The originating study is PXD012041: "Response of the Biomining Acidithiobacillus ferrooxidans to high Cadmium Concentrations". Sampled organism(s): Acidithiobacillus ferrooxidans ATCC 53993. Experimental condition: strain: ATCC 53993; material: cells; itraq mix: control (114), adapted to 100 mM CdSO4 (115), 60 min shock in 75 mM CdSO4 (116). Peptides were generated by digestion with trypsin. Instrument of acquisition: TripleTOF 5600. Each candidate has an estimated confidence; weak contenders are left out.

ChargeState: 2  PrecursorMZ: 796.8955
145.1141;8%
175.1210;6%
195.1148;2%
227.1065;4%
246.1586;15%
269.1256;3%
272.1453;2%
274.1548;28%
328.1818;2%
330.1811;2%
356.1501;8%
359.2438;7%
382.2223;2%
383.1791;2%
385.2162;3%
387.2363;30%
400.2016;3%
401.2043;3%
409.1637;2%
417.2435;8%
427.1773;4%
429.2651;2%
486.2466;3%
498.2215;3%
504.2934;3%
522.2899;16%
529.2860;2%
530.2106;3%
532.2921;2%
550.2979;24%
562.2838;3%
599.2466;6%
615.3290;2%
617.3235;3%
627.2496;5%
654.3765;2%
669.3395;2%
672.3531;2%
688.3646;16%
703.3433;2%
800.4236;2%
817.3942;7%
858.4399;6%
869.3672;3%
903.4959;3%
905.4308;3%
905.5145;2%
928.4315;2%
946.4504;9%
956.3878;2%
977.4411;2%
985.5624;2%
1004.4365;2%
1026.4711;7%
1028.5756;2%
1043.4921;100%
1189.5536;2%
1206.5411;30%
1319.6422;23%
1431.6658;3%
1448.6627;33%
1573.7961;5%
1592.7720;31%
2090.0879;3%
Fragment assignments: 175.1210 -> y1 | 417.2435 -> y3 | 617.3235 -> y5 | 688.3646 -> y6 | 817.3942 -> y7 | 946.4504 -> y8 | 1043.4921 -> y9 | 1206.5411 -> y10 | 1319.6422 -> y11 | 274.1548 -> b1 | 387.2363 -> b2 | 550.2979 -> b3 | 905.4308 -> b6 | 400.2016 -> y7-H2O++ | 928.4315 -> y8-H2O | 1026.4711 -> y9-NH3 | 1189.5536 -> y10-NH3 | 532.2921 -> b3-H2O | 246.1586 -> a1 | 359.2438 -> a2 | 498.2215 -> int. PEEAA
Sequences that fit: {"[iTRAQ4plex]-ELYPEEAAELER": "99%"}
Modified residues: an iTRAQ 4-plex tag on the N-terminus
Calculated mass: 1591.7852 Da
Mass error: -5.5 ppm
Cleavages seen: 9 of 11
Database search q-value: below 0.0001
Organism: Acidithiobacillus ferrooxidans
Precursor neutral mass: 1591.776 Da